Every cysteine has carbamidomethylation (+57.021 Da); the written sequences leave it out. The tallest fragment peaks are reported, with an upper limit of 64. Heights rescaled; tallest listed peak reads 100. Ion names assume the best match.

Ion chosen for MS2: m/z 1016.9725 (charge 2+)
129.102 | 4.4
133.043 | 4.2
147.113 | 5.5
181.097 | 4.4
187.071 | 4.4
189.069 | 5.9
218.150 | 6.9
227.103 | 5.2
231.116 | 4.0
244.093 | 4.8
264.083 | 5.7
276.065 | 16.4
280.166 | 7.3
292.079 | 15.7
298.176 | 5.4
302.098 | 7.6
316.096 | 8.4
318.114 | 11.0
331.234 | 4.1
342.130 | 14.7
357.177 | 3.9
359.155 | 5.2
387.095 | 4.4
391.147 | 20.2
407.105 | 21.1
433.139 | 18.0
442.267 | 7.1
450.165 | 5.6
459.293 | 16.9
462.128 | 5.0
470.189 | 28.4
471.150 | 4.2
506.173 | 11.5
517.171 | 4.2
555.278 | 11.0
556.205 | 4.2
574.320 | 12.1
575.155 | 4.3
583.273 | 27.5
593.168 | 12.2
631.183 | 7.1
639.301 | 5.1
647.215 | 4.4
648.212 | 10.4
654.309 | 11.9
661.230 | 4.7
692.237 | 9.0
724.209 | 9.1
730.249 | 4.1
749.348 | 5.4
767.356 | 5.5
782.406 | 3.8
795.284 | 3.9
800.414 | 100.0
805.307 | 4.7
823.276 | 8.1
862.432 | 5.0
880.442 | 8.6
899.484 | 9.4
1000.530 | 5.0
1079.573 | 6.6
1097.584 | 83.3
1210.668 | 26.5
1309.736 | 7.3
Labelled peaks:
y1 +K: 147.113
y2 +A: 218.150
y3 +I: 331.234
y4 +Q: 459.293
y5 +D: 574.320
y7 +PE: 800.414
y8 +V: 899.484
y9 +T: 1000.530
y10 +P: 1097.584
y11 +L: 1210.668
y12 +V: 1309.736
b2 +MG: 189.069
b3 +E: 318.114
b4 +D: 433.139
b5 +C: 593.168
b6 +M: 724.209
b7 +V: 823.276
y1-H2O: 129.102
y4-NH3: 442.267
y7-H2O: 782.406
y10-H2O: 1079.573
b5-H2O: 575.155
a7: 795.284
internal-GE: 187.071
internal-PE: 227.103
internal-MV: 231.116
internal-DQ: 244.093
internal-CM-CO: 264.083
internal-DC: 276.065
internal-PTV-H2O: 280.166
internal-CM: 292.079
internal-PTV: 298.176
internal-GED: 302.098
internal-PED: 342.130
internal-DQI: 357.177
internal-CMV: 391.147
internal-DCM: 407.105
internal-GEDC: 462.128
internal-PEDQ: 470.189
internal-DCMV: 506.173
internal-PEDQI: 583.273
internal-PTVPED: 639.301
internal-PEDQIA: 654.309
imm. C(cam): 133.043
Call: MGEDCMVLPTVPEDQIAK (prob. 0.99)
PTMs: only the fixed ones
Formula: C85H141N21O30S3
Explained intensity: 83%
Protein match: 1-Cys peroxiredoxin (LOC118267240, A0A2H1WM86)
Location: 180-197
Neutral mass: 2031.930 Da
Order taken from the database: M1-G2, P12-E13

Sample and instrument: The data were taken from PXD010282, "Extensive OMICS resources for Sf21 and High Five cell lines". Organisms in this study: Spodoptera frugiperda and Trichoplusia ni. Experimental condition: strain: Sf21; material: cells; extract: tryptic peptides, high pH reversed-phase prefractionated; method: MaxQuant Andromeda peak list, HCD FTMS. enzyme=trypsin. Peaks come from MaxQuant's processed lists, in which most multiply charged fragments are given as 1+.